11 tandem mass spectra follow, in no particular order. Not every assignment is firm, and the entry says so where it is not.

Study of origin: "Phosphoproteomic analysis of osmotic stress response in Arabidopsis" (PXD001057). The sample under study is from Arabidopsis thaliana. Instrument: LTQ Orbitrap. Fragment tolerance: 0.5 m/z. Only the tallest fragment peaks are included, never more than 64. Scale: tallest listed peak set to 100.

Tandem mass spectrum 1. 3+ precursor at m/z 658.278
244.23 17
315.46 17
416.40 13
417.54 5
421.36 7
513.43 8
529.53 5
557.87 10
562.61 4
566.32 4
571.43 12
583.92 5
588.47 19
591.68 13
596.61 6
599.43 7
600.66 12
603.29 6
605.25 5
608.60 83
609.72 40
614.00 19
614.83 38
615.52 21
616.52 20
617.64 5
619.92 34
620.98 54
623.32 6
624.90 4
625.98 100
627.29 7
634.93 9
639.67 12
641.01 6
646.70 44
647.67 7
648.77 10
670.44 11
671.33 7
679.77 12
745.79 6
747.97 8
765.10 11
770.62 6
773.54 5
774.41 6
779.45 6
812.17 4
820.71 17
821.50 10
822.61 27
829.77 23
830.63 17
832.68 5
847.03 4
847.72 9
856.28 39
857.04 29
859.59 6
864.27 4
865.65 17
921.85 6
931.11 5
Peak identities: y2 244.23 | y3 315.46 | y4 416.40 | y5 529.53 | y8 832.68 | y10++ 557.87 | y15++ 822.61 | y17+++ 620.98 | b8 859.59 | b10++ 571.43 | b11++ 614.83 | b14++ 779.45 | b15++ 829.77 | b16++ 865.65 | y15-H3PO4++ 773.54 | b12-H2O++ or y12-H2O++ 670.44 | prec-H3PO4+++ 625.98 | y4 13C 417.54
Possible peptides:
- (ac)-ASENN(deam)GSRS(ph)DSESITAPK (40%)
- (ac)-ASENN(deam)GS(ph)RSDSESITAPK (20%)
- (ac)-AS(ph)ENN(deam)GSRSDSESITAPK (15%)
- (ac)-ASENN(deam)GSRSDS(ph)ESITAPK (10%)
The peaks do not settle the modification site.
Measured neutral mass: 1971.812 Da

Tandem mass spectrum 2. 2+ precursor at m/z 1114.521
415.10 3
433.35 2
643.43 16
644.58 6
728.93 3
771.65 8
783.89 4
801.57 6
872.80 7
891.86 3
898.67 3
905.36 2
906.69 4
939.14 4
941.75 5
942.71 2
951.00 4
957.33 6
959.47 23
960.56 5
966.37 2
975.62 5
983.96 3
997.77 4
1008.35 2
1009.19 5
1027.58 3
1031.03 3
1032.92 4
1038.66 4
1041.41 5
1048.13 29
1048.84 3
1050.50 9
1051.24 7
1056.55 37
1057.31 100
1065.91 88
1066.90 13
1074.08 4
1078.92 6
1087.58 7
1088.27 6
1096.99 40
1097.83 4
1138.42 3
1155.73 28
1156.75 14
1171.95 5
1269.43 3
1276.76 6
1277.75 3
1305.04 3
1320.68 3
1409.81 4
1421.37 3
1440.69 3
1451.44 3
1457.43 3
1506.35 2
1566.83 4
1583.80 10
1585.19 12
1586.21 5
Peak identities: y6 643.43 | y7 771.65 | y9 959.47 | y11 1155.73 | y13 1409.81 | y15 1583.80 | b12 1269.43 | y15-NH3 1566.83 | b10-H3PO4 975.62 | prec-H3PO4++ 1065.91 | y6 13C 644.58 | y9 13C 960.56 | y11 13C 1156.75
Possible peptides:
- VISETDSSSS(ph)PVSTKPQAEAK (90%)
Modified residues: phosphorylation on S10; Elemental formula: C89H151N24O40P; Bond coverage: 6 of 20; Measured neutral mass: 2227.027 Da

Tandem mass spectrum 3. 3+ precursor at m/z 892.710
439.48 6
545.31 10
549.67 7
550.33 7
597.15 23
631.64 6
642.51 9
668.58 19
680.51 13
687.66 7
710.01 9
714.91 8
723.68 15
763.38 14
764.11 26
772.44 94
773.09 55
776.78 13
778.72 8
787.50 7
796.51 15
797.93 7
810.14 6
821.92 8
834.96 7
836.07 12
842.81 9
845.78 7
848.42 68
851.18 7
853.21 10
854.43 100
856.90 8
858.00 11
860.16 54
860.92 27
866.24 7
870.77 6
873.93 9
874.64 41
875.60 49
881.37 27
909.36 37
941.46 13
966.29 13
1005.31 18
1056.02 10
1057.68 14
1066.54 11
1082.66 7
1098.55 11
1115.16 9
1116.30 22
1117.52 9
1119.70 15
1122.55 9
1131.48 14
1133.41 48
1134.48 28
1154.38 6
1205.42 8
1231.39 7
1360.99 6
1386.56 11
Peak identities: none
Possible peptides: none found
Measured neutral mass: 2675.108 Da

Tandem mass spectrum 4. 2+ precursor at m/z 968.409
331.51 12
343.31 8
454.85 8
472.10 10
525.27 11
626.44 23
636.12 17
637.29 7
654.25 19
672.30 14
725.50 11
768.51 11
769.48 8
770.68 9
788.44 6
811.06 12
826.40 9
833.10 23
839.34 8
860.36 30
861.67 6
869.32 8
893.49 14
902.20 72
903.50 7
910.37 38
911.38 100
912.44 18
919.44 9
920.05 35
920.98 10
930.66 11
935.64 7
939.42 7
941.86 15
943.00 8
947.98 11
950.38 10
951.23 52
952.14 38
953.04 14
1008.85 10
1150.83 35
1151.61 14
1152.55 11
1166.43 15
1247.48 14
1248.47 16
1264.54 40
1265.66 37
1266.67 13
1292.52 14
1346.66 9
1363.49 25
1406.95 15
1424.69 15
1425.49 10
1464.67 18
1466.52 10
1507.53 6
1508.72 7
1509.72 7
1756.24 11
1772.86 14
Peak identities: y3 331.51 | y5 626.44 | y6 725.50 | y7 839.34 | y10 1150.83 | y11 1264.54 | y12 1363.49 | y13 1464.67 | y15++ 833.10 | b4 343.31 | b5 472.10 | b7 672.30 | b10 930.66 | b14 1424.69 | y11-H3PO4 1166.43 | y11-NH3 1247.48 | y12-NH3 1346.66 | y14-H2O++ 788.44 | y17-H3PO4++ 869.32 | b7-H2O 654.25 | b8-H2O 768.51 | b9-NH3 826.40 | b13-H2O 1292.52 | b15-H3PO4 1507.53 | b17-NH3 1772.86 | prec-H3PO4++ 919.44 | b14 13C 1425.49 | b15-H3PO4 13C 1508.72
Possible peptides:
- TVAAETVNGSS(ph)NVNT(ph)PSK (50%)
- TVAAETVNGSS(ph)NVNTPS(ph)K (25%)
- TVAAETVNGS(ph)SNVNT(ph)PSK (15%)
- TVAAETVNGS(ph)SNVNTPS(ph)K (5%)
The peaks do not settle the modification site.
Measured neutral mass: 1934.803 Da

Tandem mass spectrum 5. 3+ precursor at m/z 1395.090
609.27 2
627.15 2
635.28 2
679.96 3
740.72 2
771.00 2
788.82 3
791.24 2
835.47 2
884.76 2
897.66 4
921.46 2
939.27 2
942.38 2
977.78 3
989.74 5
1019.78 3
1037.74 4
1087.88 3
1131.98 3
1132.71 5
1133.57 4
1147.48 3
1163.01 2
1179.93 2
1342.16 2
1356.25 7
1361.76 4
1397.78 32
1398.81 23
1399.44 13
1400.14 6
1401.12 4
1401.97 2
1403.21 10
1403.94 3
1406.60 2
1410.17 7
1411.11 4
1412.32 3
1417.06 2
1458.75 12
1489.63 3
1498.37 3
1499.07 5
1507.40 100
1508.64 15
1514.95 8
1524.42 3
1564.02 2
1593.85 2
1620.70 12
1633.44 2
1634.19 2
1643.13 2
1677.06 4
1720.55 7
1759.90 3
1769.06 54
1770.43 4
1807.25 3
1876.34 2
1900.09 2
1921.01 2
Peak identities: none
Possible peptides: unassigned
Measured neutral mass: 4182.248 Da

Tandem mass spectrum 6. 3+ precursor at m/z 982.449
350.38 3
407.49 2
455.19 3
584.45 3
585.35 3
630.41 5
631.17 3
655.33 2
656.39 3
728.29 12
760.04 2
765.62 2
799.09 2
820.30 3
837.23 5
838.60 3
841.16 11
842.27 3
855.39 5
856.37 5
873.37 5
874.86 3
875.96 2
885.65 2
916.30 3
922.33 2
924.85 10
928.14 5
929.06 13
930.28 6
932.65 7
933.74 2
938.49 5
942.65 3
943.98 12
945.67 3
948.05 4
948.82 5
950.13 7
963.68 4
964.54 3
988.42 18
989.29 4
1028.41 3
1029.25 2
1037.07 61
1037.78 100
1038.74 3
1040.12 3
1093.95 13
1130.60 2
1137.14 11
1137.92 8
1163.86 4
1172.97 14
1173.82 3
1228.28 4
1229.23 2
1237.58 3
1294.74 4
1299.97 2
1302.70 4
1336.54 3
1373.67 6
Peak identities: none
Possible peptides: none found
Measured neutral mass: 2944.325 Da

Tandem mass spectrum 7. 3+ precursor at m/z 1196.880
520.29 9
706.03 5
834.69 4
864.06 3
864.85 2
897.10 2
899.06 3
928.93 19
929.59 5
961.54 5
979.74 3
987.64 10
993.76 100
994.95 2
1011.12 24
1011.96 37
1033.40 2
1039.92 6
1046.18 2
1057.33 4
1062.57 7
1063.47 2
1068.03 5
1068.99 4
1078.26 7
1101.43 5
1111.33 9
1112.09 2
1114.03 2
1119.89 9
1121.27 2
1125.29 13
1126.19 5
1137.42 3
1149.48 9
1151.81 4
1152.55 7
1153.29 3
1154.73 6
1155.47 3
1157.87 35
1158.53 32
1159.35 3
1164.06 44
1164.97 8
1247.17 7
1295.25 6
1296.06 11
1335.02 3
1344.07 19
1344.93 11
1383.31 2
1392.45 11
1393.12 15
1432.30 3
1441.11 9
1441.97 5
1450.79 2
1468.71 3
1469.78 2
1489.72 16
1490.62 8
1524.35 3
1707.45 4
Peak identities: none
Possible peptides: unassigned
Measured neutral mass: 3587.618 Da

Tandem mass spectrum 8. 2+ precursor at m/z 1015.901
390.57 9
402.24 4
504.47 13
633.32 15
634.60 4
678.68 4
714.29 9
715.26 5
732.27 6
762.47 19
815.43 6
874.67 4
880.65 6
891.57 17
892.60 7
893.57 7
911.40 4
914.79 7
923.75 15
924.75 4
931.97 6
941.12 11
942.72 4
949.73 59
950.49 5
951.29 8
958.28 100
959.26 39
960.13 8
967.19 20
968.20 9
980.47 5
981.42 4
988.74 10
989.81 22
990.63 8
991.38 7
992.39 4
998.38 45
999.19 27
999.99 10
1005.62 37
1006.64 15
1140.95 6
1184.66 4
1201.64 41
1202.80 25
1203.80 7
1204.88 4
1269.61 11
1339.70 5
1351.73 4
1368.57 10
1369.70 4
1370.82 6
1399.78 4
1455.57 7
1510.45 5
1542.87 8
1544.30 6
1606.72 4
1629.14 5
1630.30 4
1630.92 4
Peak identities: y3 390.57 | y4 504.47 | y5 633.32 | y6 762.47 | y7 891.57 | y8 1005.62 | y10 1201.64 | y11 1368.57 | y13 1542.87 | y14++ 815.43 | y16++ 923.75 | y17++ 980.47 | b4 402.24 | b12 1269.61 | y10-NH3 1184.66 | y11-NH3 1351.73 | b8-H3PO4 732.27 | b16-H3PO4 1630.92 | prec-H3PO4++ 967.19 | y7 13C 892.60 | y8 13C 1006.64 | y10 13C 1202.80 | y11 13C 1369.70
Possible peptides:
- ANSESSSS(ph)PVNEEENSQR (95%)
Modified residues: phosphorylation on S8; Elemental formula: C74H120N25O40P; Bond coverage: 12 of 17; Measured neutral mass: 2029.787 Da

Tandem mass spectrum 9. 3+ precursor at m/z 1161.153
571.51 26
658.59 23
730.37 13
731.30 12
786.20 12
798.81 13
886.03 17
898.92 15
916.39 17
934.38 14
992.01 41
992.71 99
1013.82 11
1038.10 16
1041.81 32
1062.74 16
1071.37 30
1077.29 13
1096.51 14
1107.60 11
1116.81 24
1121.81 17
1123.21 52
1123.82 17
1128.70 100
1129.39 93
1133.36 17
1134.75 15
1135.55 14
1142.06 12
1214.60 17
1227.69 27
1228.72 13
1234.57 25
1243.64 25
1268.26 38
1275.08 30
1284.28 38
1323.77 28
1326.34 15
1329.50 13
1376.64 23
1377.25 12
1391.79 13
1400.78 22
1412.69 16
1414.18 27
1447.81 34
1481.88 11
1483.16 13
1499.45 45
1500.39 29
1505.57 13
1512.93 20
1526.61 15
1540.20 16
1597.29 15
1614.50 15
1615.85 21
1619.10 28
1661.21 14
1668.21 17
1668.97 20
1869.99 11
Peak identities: none
Possible peptides: unknown
Measured neutral mass: 3480.437 Da

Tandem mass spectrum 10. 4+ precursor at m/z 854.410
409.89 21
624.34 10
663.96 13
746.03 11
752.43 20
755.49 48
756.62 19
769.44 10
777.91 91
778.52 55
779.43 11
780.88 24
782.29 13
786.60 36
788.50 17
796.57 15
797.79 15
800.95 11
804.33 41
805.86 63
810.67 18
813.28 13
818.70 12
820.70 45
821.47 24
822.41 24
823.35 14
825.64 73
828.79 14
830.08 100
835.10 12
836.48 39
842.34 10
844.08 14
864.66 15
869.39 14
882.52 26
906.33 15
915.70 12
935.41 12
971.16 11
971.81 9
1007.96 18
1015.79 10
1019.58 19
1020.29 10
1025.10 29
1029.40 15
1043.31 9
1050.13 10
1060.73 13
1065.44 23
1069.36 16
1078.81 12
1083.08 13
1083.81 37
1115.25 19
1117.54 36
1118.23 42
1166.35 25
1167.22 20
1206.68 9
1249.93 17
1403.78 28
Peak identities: none
Possible peptides: no peptide assigned
Measured neutral mass: 3413.611 Da

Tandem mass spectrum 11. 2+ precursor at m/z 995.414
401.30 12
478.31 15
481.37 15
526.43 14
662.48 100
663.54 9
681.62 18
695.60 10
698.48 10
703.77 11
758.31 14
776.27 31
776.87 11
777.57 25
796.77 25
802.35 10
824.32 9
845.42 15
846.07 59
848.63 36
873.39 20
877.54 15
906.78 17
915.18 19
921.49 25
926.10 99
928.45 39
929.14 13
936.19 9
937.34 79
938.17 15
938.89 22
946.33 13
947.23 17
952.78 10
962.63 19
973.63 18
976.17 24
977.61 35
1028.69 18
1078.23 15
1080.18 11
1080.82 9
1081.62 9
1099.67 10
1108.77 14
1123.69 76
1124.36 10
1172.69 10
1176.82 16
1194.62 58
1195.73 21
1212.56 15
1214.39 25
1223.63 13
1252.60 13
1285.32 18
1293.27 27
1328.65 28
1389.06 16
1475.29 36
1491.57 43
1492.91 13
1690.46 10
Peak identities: none
Possible peptides: none found
Measured neutral mass: 1988.813 Da